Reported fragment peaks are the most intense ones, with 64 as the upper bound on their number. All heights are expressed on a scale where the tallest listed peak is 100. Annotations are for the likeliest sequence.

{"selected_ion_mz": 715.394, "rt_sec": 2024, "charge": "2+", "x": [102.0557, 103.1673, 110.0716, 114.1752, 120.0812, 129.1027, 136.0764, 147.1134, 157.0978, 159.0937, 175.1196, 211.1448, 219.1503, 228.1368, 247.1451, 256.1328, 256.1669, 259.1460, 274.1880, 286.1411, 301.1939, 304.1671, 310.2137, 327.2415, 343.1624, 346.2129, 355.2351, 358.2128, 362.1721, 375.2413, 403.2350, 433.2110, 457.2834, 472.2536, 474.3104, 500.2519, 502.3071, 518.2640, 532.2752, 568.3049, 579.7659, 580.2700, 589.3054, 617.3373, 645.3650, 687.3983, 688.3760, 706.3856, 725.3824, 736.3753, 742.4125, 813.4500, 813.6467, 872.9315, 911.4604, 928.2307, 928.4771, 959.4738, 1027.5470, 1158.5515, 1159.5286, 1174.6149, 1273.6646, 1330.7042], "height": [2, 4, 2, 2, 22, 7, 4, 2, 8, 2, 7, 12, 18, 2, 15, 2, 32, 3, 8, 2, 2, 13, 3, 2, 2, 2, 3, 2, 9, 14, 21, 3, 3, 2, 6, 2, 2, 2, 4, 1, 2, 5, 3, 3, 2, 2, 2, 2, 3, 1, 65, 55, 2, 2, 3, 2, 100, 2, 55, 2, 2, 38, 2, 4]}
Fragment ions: [(175.1196, "y1"), (274.1880, "y2"), (532.2752, "y4"), (645.3650, "y5"), (742.4125, "y6"), (813.4500, "y7"), (928.4771, "y8"), (1174.6149, "y10"), (1330.7042, "y12"), (157.0978, "b2"), (256.1669, "b3"), (403.2350, "b4"), (502.3071, "b5"), (617.3373, "b6"), (688.3760, "b7"), (1027.5470, "b10"), (725.3824, "y6-NH3"), (129.1027, "a2"), (375.2413, "a4"), (474.3104, "a5"), (706.3856, "prec-H2O++"), (211.1448, "int PL"), (219.1503, "int VF-CO"), (247.1451, "int VF"), (286.1411, "int VDA"), (304.1671, "int GVF"), (346.2129, "int VFV"), (362.1721, "int FVD"), (433.2110, "int FVDA"), (102.0557, "imm(E)"), (120.0812, "imm(F)")]
Candidate peptides:
- VGVFVDAPLEEVR (prob. 0.99)
Molecular formula: C65H104N16O20 | Protein: N-(5'-phosphoribosyl)anthranilate isomerase (trpF, A0A1M6HGQ9) | Position in protein: 56-68 | Neutral mass: 1428.773 Da

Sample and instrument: Species sampled: Desulfofundulus sp. TPOSR. Sample details: strain: TPOSR (DSM 110707); genome: GCF_011393055.1; material: cells; treatment: lactate (20 mM) as electron donor; time: mid-exponential phase. Proteolysis was carried out with trypsin. MS/MS on Orbitrap Exploris 480, fragmentation by HCD.